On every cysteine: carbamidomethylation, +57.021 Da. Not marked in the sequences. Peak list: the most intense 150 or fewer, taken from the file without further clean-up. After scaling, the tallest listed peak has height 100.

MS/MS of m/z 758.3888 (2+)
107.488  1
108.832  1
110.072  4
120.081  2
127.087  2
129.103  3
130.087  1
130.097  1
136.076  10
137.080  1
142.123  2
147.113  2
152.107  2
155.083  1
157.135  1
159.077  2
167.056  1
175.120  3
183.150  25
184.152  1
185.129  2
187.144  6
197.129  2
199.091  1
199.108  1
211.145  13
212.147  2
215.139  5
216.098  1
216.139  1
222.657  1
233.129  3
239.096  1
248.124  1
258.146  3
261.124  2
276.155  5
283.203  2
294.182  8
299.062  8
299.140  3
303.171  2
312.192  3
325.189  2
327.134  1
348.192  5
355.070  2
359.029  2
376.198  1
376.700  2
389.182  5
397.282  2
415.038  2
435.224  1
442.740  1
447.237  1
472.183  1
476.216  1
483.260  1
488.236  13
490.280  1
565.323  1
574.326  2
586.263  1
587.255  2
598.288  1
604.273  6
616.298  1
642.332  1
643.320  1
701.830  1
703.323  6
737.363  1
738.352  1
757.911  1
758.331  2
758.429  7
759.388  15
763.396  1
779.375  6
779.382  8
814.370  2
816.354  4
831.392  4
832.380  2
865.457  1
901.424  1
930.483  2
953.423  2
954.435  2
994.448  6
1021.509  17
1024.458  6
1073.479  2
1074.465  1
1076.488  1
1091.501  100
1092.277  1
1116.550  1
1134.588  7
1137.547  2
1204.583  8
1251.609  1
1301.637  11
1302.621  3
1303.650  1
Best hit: LTPLPYQSQPDEK (near certain, 99%)
Formula: C68H106N16O23; Calculated mass: 1514.7617 Da; Explained intensity: 60%; Bonds covered: 10 of 12; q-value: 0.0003; Observed mass: 1514.763 Da; Order taken from the database: L1-T2, P10-D11
Peak annotations:
147.113 → y1
276.155 → y2
488.236 → y4
616.298 → y5
703.323 → y6
831.392 → y7
994.448 → y8
1091.501 → y9
1204.583 → y10
1301.637 → y11
215.139 → b2
312.192 → b3
129.103 → y1-H2O
130.087 → y1-NH3
258.146 → y2-H2O
598.288 → y5-H2O
1074.465 → y9-NH3
197.129 → b2-H2O
294.182 → b3-H2O
187.144 → a2
183.150 → int. PL-CO
199.108 → int. TP
211.145 → int. PL
216.098 → int. QS
233.129 → int. PY-CO
261.124 → int. PY
389.182 → int. PYQ
476.216 → int. PYQS
604.273 → int. PYQSQ
136.076 → Imm-Y
137.080 → Imm-Y iso1
184.152 → int. PL-CO iso1
212.147 → int. PL iso1

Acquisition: In terms of species, the sample is from Enterobacter cloacae. The sample: strain: ATCC 23355; material: cell lysate; extract: streptavidin enrichment of click-labelled proteins. Enzyme: trypsin. MS used: Q Exactive Plus. Fragment peaks have been charge-reduced to 1+ wherever their charge could be determined.